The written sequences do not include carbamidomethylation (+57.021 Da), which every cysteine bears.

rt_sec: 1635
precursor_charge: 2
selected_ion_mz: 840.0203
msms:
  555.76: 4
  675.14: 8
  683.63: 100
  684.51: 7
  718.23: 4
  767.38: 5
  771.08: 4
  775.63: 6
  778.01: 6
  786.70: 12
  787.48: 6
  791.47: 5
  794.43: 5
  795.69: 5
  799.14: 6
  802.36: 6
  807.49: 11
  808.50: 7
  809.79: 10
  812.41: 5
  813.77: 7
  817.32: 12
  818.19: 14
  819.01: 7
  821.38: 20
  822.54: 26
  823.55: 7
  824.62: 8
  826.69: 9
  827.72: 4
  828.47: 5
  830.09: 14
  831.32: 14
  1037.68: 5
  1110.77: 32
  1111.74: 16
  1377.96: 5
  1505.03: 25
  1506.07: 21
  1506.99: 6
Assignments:
y12^2	683.63
y7	786.70
b7	794.43
parent-H2O^2	831.32
b10	1037.68
y10	1110.77
y10 iso1	1111.74
b14	1505.03
b14 iso1	1506.07
Call: IAEVRPQVSGIILKR, 0.90
Monoisotopic mass: 1678.0254 Da | Error: +0.4 ppm | Share of listed intensity explained: 48% | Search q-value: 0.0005 | Order not shown by the fragments: I1-E3, V4-R5, P6-Q7, S9-G10, I11-K14

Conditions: The protease used was trypsin. The spectra come from LTQ Orbitrap Elite, and fragmentation was by CID. Fragment m/z values are accurate only to about 0.5.